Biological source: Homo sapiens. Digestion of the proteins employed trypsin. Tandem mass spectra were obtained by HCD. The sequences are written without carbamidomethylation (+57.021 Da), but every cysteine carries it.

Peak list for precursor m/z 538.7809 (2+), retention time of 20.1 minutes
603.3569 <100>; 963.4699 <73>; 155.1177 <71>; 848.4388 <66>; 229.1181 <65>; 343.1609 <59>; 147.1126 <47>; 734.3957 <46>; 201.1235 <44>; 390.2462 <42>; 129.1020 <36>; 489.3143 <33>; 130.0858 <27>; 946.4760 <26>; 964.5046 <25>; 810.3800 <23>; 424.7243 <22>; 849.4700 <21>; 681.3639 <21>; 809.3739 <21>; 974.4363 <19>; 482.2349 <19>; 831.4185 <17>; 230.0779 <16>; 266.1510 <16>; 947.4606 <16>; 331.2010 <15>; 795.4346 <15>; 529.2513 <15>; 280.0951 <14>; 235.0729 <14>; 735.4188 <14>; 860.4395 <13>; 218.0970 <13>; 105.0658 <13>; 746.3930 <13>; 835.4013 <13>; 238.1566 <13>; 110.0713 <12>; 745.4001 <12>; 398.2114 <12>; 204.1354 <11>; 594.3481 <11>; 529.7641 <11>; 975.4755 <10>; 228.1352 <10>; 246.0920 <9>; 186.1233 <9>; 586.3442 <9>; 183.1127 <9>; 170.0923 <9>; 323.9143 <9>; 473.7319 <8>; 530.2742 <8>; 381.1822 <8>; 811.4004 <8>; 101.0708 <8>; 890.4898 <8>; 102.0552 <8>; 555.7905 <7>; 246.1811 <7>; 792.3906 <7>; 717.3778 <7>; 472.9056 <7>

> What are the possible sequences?
LDNMNVSRK
Chance of being right: 99%

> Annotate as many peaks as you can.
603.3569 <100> y5; 963.4699 <73> y8; 155.1177 <71> none; 848.4388 <66> y7; 229.1181 <65> b2; 343.1609 <59> b3; 147.1126 <47> y1; 734.3957 <46> y6; 201.1235 <44> a2; 390.2462 <42> y3; 129.1020 <36> y1-18; 489.3143 <33> y4; 130.0858 <27> y1-17; 946.4760 <26> none; 964.5046 <25> none; 810.3800 <23> none; 424.7243 <22> y7^2; 849.4700 <21> none; 681.3639 <21> none; 809.3739 <21> none; 974.4363 <19> none; 482.2349 <19> y8^2; 831.4185 <17> y7-17; 230.0779 <16> internal DN; 266.1510 <16> none; 947.4606 <16> none; 331.2010 <15> none; 795.4346 <15> none; 529.2513 <15> none; 280.0951 <14> none; 235.0729 <14> none; 735.4188 <14> none; 860.4395 <13> none; 218.0970 <13> internal NM-28; 105.0658 <13> none; 746.3930 <13> none; 835.4013 <13> none; 238.1566 <13> none; 110.0713 <12> none; 745.4001 <12> none; 398.2114 <12> none; 204.1354 <11> none; 594.3481 <11> none; 529.7641 <11> none; 975.4755 <10> none; 228.1352 <10> none; 246.0920 <9> internal NM; 186.1233 <9> none; 586.3442 <9> none; 183.1127 <9> none; 170.0923 <9> none; 323.9143 <9> none; 473.7319 <8> none; 530.2742 <8> none; 381.1822 <8> none; 811.4004 <8> none; 101.0708 <8> none; 890.4898 <8> none; 102.0552 <8> none; 555.7905 <7> none; 246.1811 <7> none; 792.3906 <7> none; 717.3778 <7> y6-17; 472.9056 <7> none

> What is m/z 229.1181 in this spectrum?
m/z 229.1181: b2, the first 2 residues (LD), charge 1+.

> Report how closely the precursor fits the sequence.
m/z calculated: 538.7795. Resulting error: +2.6 ppm.

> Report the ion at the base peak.
You are looking at y5 at m/z 603.3569, which corresponds to the last 5 residues (NVSRK), charge 1+.